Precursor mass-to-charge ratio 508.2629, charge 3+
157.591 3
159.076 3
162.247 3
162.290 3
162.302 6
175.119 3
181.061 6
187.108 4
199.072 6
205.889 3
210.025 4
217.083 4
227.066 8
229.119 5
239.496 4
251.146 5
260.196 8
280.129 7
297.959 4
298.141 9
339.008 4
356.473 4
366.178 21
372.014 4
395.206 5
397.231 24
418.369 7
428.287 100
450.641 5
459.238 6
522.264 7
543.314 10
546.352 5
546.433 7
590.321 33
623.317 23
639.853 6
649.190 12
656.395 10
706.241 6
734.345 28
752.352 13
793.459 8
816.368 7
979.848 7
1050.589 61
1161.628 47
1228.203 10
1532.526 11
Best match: EDVETGVHLDPALK (very strong)
PTMs: none
Chemical formula: C66H107N17O24
Theoretical neutral mass: 1521.7675 Da
Mass error: -0.4 ppm
Bonds covered: 8 of 13
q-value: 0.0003
Order not shown by the fragments: E1-D2, T5-V7, P11-A12, L13-K14
Fragment matches:
260.196: y2
428.287: y4
543.314: y5
656.395: y6
793.459: y7
397.231: y7²⁺
1050.589: y10
590.321: y11²⁺
639.853: y12²⁺
1161.628: y11-H2O
227.066: b2-H2O
217.083: a2
159.076: int(TG)
229.119: int(VE)
366.178: int(HLD)

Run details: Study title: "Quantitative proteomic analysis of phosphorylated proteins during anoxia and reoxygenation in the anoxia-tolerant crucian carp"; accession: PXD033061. This one is from Carassius carassius. Conditions of this sample: material: brain; extract: phosphopeptides (TiO2 enrichment). Digestion protease: trypsin. The mass spectrometer was Q Exactive.